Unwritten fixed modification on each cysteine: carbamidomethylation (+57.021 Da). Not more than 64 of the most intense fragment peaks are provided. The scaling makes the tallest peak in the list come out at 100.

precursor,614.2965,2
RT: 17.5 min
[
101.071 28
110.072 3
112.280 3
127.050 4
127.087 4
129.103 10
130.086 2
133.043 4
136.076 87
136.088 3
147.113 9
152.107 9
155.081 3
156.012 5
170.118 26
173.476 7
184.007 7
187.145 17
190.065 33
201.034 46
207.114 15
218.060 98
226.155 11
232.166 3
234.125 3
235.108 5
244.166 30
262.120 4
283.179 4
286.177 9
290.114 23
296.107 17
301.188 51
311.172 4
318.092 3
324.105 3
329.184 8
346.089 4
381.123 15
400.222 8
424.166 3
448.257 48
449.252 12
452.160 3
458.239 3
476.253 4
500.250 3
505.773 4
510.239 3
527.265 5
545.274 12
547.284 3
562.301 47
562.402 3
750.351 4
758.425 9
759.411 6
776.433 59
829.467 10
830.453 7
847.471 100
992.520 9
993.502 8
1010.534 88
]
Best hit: GCYAK(hib)NFGPK 0.90
Modified residues: hydroxyisobutyrylation on K5
Explained intensity: 76%
Bond coverage: 8 of 9
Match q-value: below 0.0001
Neutral mass: 1226.578 Da
Residues the ladder does not order: G1-C2
What each peak is:
[
101.071 28 [n/a]
110.072 3 [n/a]
112.280 3 [n/a]
127.050 4 [n/a]
127.087 4 [int GP-CO]
129.103 10 [y1-H2O]
130.086 2 [y1-NH3]
133.043 4 [C(cam) immonium]
136.076 87 [Y immonium]
136.088 3 [n/a]
147.113 9 [y1]
152.107 9 [n/a]
155.081 3 [int GP]
156.012 5 [n/a]
170.118 26 [n/a]
173.476 7 [n/a]
184.007 7 [n/a]
187.145 17 [n/a]
190.065 33 [a2]
201.034 46 [n/a]
207.114 15 [int YA-CO]
218.060 98 [b2]
226.155 11 [y2-H2O]
232.166 3 [n/a]
234.125 3 [int NF-CO]
235.108 5 [int YA]
244.166 30 [y2]
262.120 4 [int NF]
283.179 4 [y3-H2O]
286.177 9 [int AK(hib)]
290.114 23 [n/a]
296.107 17 [int CY-CO]
301.188 51 [y3]
311.172 4 [n/a]
318.092 3 [n/a]
324.105 3 [int CY]
329.184 8 [int K(hib)N]
346.089 4 [n/a]
381.123 15 [b3]
400.222 8 [int AK(hib)N]
424.166 3 [a4]
448.257 48 [y4]
449.252 12 [n/a]
452.160 3 [b4]
458.239 3 [n/a]
476.253 4 [int K(hib)NF]
500.250 3 [n/a]
505.773 4 [y8²⁺]
510.239 3 [n/a]
527.265 5 [n/a]
545.274 12 [y5-NH3]
547.284 3 [n/a]
562.301 47 [y5]
562.402 3 [n/a]
750.351 4 [n/a]
758.425 9 [n/a]
759.411 6 [y6-NH3]
776.433 59 [y6]
829.467 10 [n/a]
830.453 7 [n/a]
847.471 100 [y7]
992.520 9 [n/a]
993.502 8 [y8-NH3]
1010.534 88 [y8]
]

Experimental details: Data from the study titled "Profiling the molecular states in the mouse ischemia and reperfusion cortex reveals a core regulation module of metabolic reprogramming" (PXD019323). Taxon: Mus musculus. The protease here was trypsin. Tandem mass spectra were obtained on Q Exactive Plus by means of HCD fragmentation.